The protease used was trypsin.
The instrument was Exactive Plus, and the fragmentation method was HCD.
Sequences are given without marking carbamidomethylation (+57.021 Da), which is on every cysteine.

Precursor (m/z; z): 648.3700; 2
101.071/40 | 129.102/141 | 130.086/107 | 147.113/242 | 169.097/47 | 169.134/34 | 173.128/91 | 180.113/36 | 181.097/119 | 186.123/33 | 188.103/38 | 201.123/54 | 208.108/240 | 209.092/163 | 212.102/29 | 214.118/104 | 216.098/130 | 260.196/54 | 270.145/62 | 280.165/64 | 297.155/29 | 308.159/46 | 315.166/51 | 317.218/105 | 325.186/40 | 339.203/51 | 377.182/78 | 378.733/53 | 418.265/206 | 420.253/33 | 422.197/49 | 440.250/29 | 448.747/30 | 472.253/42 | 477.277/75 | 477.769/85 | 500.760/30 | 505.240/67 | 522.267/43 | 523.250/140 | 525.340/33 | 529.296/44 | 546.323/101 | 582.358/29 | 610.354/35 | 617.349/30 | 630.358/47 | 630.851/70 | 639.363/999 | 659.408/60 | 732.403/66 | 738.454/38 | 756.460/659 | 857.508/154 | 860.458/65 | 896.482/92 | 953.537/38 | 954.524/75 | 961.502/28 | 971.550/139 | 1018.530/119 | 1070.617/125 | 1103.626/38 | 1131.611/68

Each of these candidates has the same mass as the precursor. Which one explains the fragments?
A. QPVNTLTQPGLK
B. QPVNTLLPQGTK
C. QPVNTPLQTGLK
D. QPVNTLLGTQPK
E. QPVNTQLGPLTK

C, i.e. QPVNTPLQTGLK. Matched b and y ions: 9 for A, 7 for B, 12 for C, 7 for D and 7 for E.

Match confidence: very high
Explained peaks:
m/z 147.113: y1
m/z 260.196: y2
m/z 317.218: y3
m/z 418.265: y4
m/z 546.323: y5
m/z 659.408: y6
m/z 756.460: y7
m/z 378.733: y7(2+)
m/z 857.508: y8
m/z 971.550: y9
m/z 1070.617: y10
m/z 325.186: b3
m/z 129.102: y1-18
m/z 130.086: y1-17
m/z 529.296: y5-17
m/z 738.454: y7-18
m/z 420.253: y8-18(2+)
m/z 953.537: y9-18
m/z 954.524: y9-17
m/z 477.277: y9-18(2+)
m/z 477.769: y9-17(2+)
m/z 208.108: b2-18
m/z 209.092: b2-17
m/z 308.159: b3-17
m/z 522.267: b5-18
m/z 523.250: b5-17
m/z 732.403: b7-18
m/z 860.458: b8-18
m/z 961.502: b9-18
m/z 1018.530: b10-18
m/z 1131.611: b11-18
m/z 101.071: a1
m/z 639.363: p-18(2+)
m/z 186.123: VN-28 internal
m/z 188.103: NT-28 internal
m/z 214.118: VN internal
m/z 216.098: NT internal
m/z 297.155: VNT-18 internal
m/z 315.166: VNT internal
m/z 339.203: PLQ internal
m/z 440.250: TPLQ internal
m/z 610.354: PLQTGL internal